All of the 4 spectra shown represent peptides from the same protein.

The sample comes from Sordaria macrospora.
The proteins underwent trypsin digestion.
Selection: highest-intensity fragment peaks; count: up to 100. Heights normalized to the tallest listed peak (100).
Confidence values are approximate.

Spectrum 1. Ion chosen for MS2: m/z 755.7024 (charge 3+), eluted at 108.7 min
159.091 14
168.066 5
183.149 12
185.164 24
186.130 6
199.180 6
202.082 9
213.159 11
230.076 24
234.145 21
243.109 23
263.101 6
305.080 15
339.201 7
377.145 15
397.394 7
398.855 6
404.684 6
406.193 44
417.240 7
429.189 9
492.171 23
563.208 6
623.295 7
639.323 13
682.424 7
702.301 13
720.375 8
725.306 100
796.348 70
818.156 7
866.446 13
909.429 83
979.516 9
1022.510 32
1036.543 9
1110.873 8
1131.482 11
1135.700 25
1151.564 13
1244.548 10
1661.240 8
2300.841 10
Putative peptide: NDFDPLWNQLLIAGFDGDSK
Assignment confidence: 99%
Annotated peaks:
ion	m/z
y2+	234.145
y4+	406.193
y7+	725.306
y8+	796.348
y9+	909.429
y10+	1022.510
b2+	230.076
b3+	377.145
b4+	492.171
b6+	702.301
a2+	202.082
internal NQ	243.109
internal DF	263.101
internal WNQ	429.189
internal PLWNQ	639.323
immonium W	159.091

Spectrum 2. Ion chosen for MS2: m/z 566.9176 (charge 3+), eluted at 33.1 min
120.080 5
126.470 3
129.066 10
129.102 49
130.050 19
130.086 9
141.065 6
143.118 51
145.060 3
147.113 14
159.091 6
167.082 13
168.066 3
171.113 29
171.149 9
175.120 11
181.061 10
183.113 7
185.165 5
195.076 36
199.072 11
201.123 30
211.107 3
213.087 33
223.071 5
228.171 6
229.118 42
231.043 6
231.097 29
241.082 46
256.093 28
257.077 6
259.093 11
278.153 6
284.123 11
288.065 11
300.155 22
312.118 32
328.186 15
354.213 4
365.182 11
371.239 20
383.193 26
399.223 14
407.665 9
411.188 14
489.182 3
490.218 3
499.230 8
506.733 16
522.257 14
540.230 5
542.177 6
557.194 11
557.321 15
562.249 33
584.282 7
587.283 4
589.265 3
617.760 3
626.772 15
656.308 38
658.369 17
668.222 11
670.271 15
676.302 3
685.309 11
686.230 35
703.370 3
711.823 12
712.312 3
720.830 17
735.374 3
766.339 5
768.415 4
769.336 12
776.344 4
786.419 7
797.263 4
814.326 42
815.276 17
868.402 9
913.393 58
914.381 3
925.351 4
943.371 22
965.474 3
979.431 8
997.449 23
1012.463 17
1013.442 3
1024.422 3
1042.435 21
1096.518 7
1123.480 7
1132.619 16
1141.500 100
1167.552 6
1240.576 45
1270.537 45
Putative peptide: EEAVEVVKEC[Glutathione]MK
Assignment confidence: 90%
Annotated peaks:
ion	m/z
y1+	147.113
y2+	278.153
y3+	686.230
y4+	815.276
y5+	943.371
y6+	1042.435
y7+	1141.500
y8+	1270.537
y9++	685.309
y10++	720.830
b2+	259.093
y1-H2O+	129.102
y1-NH3+	130.086
y3-H2O+	668.222
y4-H2O+	797.263
y5-H2O+	925.351
y6-H2O+	1024.422
y7-H2O+	1123.480
y7-H2O++	562.249
y8-H2O++	626.772
y9-H2O++	676.302
y10-H2O++	711.823
y10-NH3++	712.312
y11-H2O++	776.344
b2-H2O+	241.082
b3-H2O+	312.118
b4-H2O+	411.188
b5-H2O+	540.230
a2+	231.097
internal EAV	300.155
internal VEV	328.186
internal AVEV	399.223

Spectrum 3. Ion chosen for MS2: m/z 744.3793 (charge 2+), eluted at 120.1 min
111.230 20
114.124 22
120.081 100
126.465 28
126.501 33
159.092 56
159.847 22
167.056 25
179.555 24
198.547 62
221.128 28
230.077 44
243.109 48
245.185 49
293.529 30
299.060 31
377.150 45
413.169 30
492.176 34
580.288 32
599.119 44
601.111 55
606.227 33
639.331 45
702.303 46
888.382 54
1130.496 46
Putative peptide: NDFDPLWNQLLI
Assignment confidence: 99%
Annotated peaks:
ion	m/z
y2+	245.185
b2+	230.077
b3+	377.150
b4+	492.176
b6+	702.303
b7+	888.382
b9+	1130.496
internal NQ	243.109
immonium F	120.081
immonium W	159.092

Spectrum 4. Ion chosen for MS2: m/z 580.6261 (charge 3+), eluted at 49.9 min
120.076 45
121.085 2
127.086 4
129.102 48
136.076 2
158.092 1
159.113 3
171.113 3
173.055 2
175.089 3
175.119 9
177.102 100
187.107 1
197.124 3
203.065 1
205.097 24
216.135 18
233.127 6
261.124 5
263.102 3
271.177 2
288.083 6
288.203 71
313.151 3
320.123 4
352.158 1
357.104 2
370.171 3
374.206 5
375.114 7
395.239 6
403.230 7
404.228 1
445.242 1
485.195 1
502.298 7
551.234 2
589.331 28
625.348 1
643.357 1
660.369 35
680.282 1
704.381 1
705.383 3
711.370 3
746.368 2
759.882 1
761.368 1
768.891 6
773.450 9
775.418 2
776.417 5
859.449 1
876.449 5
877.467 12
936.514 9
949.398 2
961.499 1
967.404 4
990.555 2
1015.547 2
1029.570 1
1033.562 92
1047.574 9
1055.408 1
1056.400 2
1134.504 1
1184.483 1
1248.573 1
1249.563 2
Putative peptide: GFDGDSKPYLASVDLR
Assignment confidence: 99%
Annotated peaks:
ion	m/z
y1+	175.119
y2+	288.203
y3+	403.230
y4+	502.298
y5+	589.331
y6+	660.369
y7+	773.450
y8+	936.514
y9+	1033.562
b2+	205.097
b3+	320.123
y1-NH3+	158.092
y2-NH3+	271.177
y14-NH3++	759.882
b9-H2O+	949.398
b11-NH3+	1134.504
a2+	177.102
internal SV-CO	159.113
internal DG	173.055
internal SV	187.107
internal DS	203.065
internal SK	216.135
internal PY-CO	233.127
internal PY	261.124
internal FD	263.102
internal DGD	288.083
internal PYL	374.206
internal DGDS	375.114
internal PYLA	445.242
immonium Y	136.076

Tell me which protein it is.
Proteasome subunit beta (SMACR_00313, A0A8S9A878).

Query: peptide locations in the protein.
NDFDPLWNQLLI (138-149), NDFDPLWNQLLIAGFDGDSK (138-157), GFDGDSKPYLASVDLR (151-166), EEAVEVVKECMK (204-215).

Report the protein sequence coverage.
In residues: 41 of 265, or 15%.